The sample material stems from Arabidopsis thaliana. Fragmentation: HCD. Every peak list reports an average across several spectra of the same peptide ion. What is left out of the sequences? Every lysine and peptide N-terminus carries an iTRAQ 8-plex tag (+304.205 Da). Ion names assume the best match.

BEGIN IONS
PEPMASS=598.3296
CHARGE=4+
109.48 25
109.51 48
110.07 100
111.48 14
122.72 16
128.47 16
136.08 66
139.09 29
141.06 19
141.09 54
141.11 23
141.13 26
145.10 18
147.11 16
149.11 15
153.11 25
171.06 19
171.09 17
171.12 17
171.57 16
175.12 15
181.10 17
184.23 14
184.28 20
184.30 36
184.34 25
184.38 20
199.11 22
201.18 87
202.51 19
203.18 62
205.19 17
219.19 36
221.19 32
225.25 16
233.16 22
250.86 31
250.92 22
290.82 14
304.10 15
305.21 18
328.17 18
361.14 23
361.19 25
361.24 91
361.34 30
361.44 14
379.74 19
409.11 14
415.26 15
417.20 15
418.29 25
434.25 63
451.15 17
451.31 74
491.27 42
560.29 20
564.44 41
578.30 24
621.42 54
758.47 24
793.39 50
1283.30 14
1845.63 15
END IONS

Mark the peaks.
110.07 [Imm-H], 451.31 [y1], 136.08 [Imm-Y], 434.25 [b1], 621.42 [y3], 793.39 [b5], 491.27 [b2], 758.47 [y4], 578.30 [b3], 560.29 [b3-H2O], 379.74 [y4²⁺], 305.21 [whole tag], 415.26 [y5²⁺]

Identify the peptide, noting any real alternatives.
EGSTNPTFLYFAHGLK
Assignment confidence: 99%

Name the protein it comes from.
Translationally-controlled tumor protein 1 (TCTP1, P31265), residues 149 to 164.